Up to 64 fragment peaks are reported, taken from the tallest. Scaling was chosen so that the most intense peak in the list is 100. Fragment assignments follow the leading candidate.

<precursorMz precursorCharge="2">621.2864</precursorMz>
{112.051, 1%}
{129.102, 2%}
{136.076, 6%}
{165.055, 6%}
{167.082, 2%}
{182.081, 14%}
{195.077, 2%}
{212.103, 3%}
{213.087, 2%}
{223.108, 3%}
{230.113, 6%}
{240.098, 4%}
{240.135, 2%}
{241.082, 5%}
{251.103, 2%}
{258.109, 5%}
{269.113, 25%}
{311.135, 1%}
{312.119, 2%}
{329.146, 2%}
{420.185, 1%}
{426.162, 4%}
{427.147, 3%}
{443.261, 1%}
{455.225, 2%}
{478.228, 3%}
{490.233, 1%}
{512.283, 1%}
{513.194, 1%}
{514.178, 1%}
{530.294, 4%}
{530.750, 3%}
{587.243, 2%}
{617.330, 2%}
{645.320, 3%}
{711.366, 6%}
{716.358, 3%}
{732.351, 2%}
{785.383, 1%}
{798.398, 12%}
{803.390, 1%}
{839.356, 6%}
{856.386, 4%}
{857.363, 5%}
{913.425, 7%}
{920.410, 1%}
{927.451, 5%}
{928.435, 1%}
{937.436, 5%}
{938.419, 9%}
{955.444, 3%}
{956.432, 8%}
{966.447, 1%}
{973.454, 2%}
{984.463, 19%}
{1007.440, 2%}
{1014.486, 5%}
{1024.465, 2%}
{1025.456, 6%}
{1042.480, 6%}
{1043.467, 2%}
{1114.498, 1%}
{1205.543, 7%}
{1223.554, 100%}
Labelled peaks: 182.08 y1 +Y, 269.11 y2 +S, 711.37 y7, 798.40 y8 +S, 913.43 y9 +D, 984.46 y10 +A, 258.11 b2 +QE, 329.15 b3 +A, 973.45 b10, 530.75 b11²⁺ +S, 251.10 y2-H2O, 966.45 y10-H2O, 240.10 b2-H2O, 241.08 b2-NH3, 311.14 b3-H2O, 312.12 b3-NH3, 426.16 b4-H2O, 427.15 b4-NH3, 513.19 b5-H2O, 514.18 b5-NH3, 856.39 b9-H2O, 857.36 b9-NH3, 955.44 b10-H2O, 956.43 b10-NH3, 478.23 b10-H2O²⁺, 1042.48 b11-H2O, 1043.47 b11-NH3, 230.11 a2, 136.08 imm(Y)
Ranked matches:
1) QEADSGKGTVSY [99%]
Formula: C51H80N14O22
Precursor mass error: +0.9 ppm
Protein: DNA polymerase alpha catalytic subunit (POLA1, P09884)
Location: 285-296
Organism: Homo sapiens
Observed mass: 1240.558 Da
Residues the ladder does not order: Q1-E2, G6-V10

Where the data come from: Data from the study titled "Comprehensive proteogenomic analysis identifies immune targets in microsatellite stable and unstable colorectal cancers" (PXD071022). Material from Homo sapiens was analysed. The sample: material: primary tumor tissue (sigmoid colon); clinical group: colon adenocarcinoma; extract: HLA class I peptides (W6/32 immunoprecipitation). No protease step here; the peptides were measured undigested. Instrument for these spectra: Orbitrap Ascend.